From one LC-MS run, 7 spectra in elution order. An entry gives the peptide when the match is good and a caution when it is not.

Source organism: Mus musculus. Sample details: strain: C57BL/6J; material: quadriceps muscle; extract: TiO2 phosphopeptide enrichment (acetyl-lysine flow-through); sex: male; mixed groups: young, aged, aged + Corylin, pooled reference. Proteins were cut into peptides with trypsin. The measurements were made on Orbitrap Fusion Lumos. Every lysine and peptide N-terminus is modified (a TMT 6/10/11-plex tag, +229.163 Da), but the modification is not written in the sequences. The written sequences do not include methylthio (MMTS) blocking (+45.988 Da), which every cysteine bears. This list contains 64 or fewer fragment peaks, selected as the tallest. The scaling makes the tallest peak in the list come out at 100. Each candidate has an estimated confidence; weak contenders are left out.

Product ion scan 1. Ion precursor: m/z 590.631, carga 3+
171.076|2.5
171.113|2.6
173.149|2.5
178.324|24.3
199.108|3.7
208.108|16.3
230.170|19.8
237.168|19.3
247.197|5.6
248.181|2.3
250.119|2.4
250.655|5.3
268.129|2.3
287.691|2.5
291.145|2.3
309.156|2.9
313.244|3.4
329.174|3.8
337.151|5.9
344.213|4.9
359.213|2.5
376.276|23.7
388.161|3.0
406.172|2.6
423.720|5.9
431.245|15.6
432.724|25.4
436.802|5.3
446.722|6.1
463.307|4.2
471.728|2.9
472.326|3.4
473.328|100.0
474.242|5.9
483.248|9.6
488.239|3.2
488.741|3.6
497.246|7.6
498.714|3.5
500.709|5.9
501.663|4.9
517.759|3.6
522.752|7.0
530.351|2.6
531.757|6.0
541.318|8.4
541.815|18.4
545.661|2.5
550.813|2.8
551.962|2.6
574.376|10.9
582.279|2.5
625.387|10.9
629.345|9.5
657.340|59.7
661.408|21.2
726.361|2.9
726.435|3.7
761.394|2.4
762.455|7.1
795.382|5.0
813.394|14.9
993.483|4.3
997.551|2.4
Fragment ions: 376.276 [y1+ +K]; 473.328 [y2+ +P]; 237.168 [y2++]; 574.376 [y3+ +T]; 287.691 [y3++]; 661.408 [y4+ +S]; 762.455 [y5+ +T]; 344.213 [b1+ +N]; 431.245 [b2+ +S]; 657.340 [b4+ +PQ(+0.98)]; 726.361 [b5-H3PO4+]; 813.394 [b6-H3PO4+]; 629.345 [a4+]; 171.113 [int PT-CO]; 199.108 [int PT]; 230.170 [whole tag]
Interpretation: NSPQ(+0.98)S(+79.97)SPTSTPK (more likely than not, 70%)

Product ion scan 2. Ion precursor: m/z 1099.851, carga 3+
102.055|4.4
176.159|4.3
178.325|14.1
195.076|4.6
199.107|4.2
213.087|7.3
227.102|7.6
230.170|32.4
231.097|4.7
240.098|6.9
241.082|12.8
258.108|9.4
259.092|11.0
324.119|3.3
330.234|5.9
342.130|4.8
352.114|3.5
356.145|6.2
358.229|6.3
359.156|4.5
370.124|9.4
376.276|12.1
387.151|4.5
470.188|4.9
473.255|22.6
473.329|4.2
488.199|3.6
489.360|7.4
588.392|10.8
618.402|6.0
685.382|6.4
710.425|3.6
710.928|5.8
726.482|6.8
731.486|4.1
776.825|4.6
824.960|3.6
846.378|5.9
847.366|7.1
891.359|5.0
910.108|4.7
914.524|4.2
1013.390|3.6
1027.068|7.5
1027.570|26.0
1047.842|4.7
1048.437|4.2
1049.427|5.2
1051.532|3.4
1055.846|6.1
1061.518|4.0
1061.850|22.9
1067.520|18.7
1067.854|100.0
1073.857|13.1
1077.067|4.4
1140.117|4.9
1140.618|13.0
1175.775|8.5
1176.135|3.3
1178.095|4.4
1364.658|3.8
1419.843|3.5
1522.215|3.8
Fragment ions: 376.276 [y1+ +K]; 489.360 [y2+ +L]; 618.402 [y3+ +E]; 731.486 [y4+ +I]; 1175.775 [y6+ +SK]; 588.392 [y6++]; 1419.843 [y8+ +ED]; 710.425 [y8++]; 824.960 [y10++ +ND]; 358.229 [b1+ +Q]; 473.255 [b2+ +N(+0.98)]; 1077.067 [y14-NH3++]; 1178.095 [y16-NH3++]; 330.234 [a1+]; 102.055 [imm(E)]; 230.170 [whole tag]; 710.928 [y8++ isotope]
Interpretation: QN(+0.98)GS(+79.97)NDSDRYSDNDEDSKIELK (highly likely, 85%)
Modified residues: deamidation on N2 and phosphorylation on S4
Formula: C124[13C]12H217N33[15N]3O56P
Intensity explained: 25%

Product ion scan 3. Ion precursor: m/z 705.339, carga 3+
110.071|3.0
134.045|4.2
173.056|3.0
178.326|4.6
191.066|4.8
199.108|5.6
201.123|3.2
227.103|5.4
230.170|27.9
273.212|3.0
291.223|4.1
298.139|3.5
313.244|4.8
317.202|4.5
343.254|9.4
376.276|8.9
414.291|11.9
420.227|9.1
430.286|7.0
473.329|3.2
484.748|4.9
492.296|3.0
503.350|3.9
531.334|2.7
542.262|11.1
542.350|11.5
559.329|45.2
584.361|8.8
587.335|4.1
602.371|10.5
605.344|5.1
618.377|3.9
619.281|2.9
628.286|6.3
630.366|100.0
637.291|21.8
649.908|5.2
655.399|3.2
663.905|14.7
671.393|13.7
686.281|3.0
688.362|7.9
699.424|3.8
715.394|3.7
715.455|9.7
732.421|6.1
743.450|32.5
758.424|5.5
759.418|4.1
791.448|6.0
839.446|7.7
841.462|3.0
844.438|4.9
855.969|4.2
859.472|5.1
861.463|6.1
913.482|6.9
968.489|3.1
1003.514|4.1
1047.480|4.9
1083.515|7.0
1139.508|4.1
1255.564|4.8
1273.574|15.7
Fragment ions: 134.045 [y1+ +D]; 191.066 [y2+ +G]; 686.281 [y10++]; 317.202 [b1+ +S]; 430.286 [b2+ +L]; 559.329 [b3+ +E]; 630.366 [b4+ +A]; 743.450 [b5+ +I]; 663.905 [b8++ +PEK]; 699.424 [b9++ +A]; 173.056 [y2-H2O+]; 1047.480 [y8-H3PO4+]; 1273.574 [y10-H3PO4+]; 637.291 [y10-H3PO4++]; 655.399 [b8-NH3++]; 791.448 [b11-H3PO4++]; 855.969 [b12-H3PO4++]; 913.482 [b13-H3PO4++]; 531.334 [a3+]; 602.371 [a4+]; 715.455 [a5+]; 199.108 [int PE-CO]; 227.103 [int PE]; 584.361 [int PEK]; 230.170 [whole tag]
Interpretation: SLEAIPEKAS(+79.97)DEN(+0.98)GD (highly likely, 90%)
Modified residues: phosphorylation on S10 and deamidation on N13
Formula: C80[13C]8H143N18[15N]2O37P
Intensity explained: 62%

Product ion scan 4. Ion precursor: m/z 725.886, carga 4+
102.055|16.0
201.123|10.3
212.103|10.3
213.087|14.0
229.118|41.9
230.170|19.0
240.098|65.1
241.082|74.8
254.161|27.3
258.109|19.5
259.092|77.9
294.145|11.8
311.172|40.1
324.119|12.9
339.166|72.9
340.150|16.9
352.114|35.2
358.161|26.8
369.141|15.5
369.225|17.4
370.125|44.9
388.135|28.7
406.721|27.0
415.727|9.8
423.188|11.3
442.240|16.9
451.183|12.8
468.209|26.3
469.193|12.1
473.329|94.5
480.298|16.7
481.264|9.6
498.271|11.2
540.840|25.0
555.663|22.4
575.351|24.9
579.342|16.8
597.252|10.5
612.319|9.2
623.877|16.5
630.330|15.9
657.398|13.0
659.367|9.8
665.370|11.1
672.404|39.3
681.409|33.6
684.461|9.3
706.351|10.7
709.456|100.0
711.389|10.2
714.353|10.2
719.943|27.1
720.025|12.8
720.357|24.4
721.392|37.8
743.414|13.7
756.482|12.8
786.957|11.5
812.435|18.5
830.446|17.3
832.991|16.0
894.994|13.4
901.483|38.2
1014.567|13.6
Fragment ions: 473.329 [y2+ +PK]; 756.482 [y5+ +PSV]; 540.840 [y8++ +PAR]; 721.392 [y11++ +PPS(+79.97)]; 481.264 [y11+++]; 630.330 [b4+]; 743.414 [b5+ +L]; 830.446 [b6+ +S]; 901.483 [b7+ +A]; 1014.567 [b8+ +L]; 575.351 [y9-H3PO4++]; 623.877 [y10-H3PO4++]; 672.404 [y11-H3PO4++]; 786.957 [y13-H3PO4++]; 894.994 [y15-H3PO4++]; 612.319 [b4-H2O+]; 812.435 [b6-H2O+]; 102.055 [imm(E)]; 230.170 [whole tag]
Interpretation: ESPSLSALSETQPPS(+79.97)PARPSVPK (almost certain, 99%)
Modified residues: phosphorylation on S15
Formula: C118[13C]8H209N30[15N]2O43P
Intensity explained: 28%

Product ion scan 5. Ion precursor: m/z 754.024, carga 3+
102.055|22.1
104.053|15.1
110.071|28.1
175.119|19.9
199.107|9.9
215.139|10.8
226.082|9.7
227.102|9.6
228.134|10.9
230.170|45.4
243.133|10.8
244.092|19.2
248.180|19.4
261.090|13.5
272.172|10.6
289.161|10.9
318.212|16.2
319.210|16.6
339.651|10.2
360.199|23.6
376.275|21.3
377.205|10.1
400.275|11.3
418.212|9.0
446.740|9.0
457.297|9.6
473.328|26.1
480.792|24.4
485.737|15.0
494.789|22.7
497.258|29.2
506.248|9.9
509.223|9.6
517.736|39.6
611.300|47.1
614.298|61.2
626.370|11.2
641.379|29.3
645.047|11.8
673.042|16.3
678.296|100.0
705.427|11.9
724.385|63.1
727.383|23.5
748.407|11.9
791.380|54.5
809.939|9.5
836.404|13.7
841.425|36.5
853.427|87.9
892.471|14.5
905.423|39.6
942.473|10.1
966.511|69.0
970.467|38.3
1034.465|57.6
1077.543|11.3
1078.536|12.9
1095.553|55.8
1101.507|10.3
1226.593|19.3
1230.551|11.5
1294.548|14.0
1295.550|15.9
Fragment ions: 175.119 [y1+ +R]; 289.161 [y2+ +N]; 360.199 [y3+ +A]; 497.258 [y4+ +H]; 611.300 [y5+ +N]; 724.385 [y6+ +L]; 853.427 [y7+ +Q(+0.98)]; 966.511 [y8+ +I]; 1095.553 [y9+ +E]; 1226.593 [y10+ +M]; 377.205 [b1+ +M(+15.99)]; 506.248 [b2+ +E]; 678.296 [b4+ +GD]; 791.380 [b5+ +L]; 905.423 [b6+ +N]; 1034.465 [b7+ +E]; 1294.548 [b9+ +ME]; 836.404 [y7-NH3+]; 1077.543 [y9-H2O+]; 1078.536 [y9-NH3+]; 614.298 [b4-CH4SO+]; 727.383 [b5-CH4SO+]; 841.425 [b6-CH4SO+]; 970.467 [b7-CH4SO+]; 1101.507 [b8-CH4SO+]; 1230.551 [b9-CH4SO+]; 215.139 [int EI-CO]; 226.082 [int NE-H2O]; 228.134 [int LN]; 243.133 [int EI]; 244.092 [int NE]; 261.090 [int EM]; 102.055 [imm(E)]; 104.053 [imm(M)]; 110.071 [imm(H)]; 230.170 [whole tag]; 1295.550 [b9+ isotope]
Interpretation: M(+15.99)EGDLNEMEIQ(+0.98)LNHANR (almost certain, 99%)
Modified residues: oxidation on M1 and deamidation on Q11
Formula: C89[13C]4H151N26[15N]O34S2
Intensity explained: 73%

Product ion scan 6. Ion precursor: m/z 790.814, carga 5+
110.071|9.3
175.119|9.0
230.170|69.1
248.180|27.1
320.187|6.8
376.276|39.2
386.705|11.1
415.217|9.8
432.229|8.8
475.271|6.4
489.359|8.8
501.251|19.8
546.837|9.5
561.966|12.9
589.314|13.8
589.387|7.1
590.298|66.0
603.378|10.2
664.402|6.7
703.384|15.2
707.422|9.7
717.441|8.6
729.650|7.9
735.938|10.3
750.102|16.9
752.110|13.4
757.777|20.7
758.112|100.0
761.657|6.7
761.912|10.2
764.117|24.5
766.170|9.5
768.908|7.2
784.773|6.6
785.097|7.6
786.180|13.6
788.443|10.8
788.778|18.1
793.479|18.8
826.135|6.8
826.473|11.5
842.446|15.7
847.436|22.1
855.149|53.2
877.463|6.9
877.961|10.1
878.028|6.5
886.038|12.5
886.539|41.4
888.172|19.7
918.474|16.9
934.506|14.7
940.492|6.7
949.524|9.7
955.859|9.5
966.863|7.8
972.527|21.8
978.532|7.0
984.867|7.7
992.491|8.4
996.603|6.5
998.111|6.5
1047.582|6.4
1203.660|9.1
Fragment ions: 376.276 [y1+ +K]; 546.837 [y5++]; 603.378 [y6++ +L]; 735.938 [y8++ +HQ]; 664.402 [y10+++ +YK]; 750.102 [y12+++ +EQ]; 788.443 [y13+++ +D]; 826.135 [y14+++ +L]; 855.149 [y15+++ +S]; 888.172 [y16+++ +V]; 475.271 [b3+ +TGS]; 590.298 [b4+ +N(+0.98)]; 703.384 [b5+ +I]; 415.217 [int DVSL]; 110.071 [imm(H)]; 230.170 [whole tag]; 788.778 [y13+++ isotope]; 826.473 [y14+++ isotope]
Interpretation: TGSN(+0.98)IS(+79.97)GASSDVSLDEQYKHQLEETKK selected as M+1 (highly likely, 90%)
Modified residues: deamidation on N4 and phosphorylation on S6
Formula: C155[13C]16H279N38[15N]4O61P
Intensity explained: 38%

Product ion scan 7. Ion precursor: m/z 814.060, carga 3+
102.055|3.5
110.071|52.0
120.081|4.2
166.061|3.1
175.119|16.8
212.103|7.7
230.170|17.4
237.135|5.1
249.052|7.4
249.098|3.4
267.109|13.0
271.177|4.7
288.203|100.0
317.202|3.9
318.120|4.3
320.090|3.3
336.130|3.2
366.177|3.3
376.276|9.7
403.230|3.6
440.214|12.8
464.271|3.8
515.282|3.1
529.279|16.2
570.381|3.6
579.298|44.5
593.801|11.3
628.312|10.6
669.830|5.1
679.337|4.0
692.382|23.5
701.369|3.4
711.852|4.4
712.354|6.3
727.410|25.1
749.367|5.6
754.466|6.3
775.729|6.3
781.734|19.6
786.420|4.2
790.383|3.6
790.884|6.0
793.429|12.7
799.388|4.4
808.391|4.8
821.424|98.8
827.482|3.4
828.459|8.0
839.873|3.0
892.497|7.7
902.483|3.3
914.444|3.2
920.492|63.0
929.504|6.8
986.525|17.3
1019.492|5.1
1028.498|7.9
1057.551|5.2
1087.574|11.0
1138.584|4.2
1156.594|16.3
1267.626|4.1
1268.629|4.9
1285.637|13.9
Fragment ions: 175.119 [y1+ +R]; 288.203 [y2+ +I]; 403.230 [y3+ +D]; 727.410 [y6+ +PNI]; 828.459 [y7+ +T]; 929.504 [y8+ +T]; 986.525 [y9+ +G]; 1087.574 [y10+ +T]; 317.202 [b1+ +S]; 464.271 [b2+ +F]; 579.298 [b3+ +D]; 692.382 [b4+ +L]; 821.424 [b5+ +E]; 920.492 [b6+ +V]; 1057.551 [b7+ +H]; 529.279 [b7++]; 593.801 [b8++ +E]; 271.177 [y2-NH3+]; 1156.594 [y11-H3PO4+]; 1285.637 [y12-H3PO4+]; 711.852 [y13-H3PO4++]; 902.483 [b6-H2O+]; 628.312 [b9-H3PO4++]; 793.429 [a5+]; 892.497 [a6+]; 212.103 [int PN]; 237.135 [int VH]; 249.098 [int HE-H2O]; 267.109 [int HE]; 366.177 [int EVH]; 440.214 [int PNID]; 102.055 [imm(E)]; 110.071 [imm(H)]; 120.081 [imm(F)]; 230.170 [whole tag]; 712.354 [y13-H3PO4++ isotope]
Interpretation: SFDLEVHES(+79.97)TGTTPNIDIR (almost certain, 99%)
Modified residues: phosphorylation on S9
Formula: C99[13C]4H164N26[15N]O39P
Intensity explained: 82%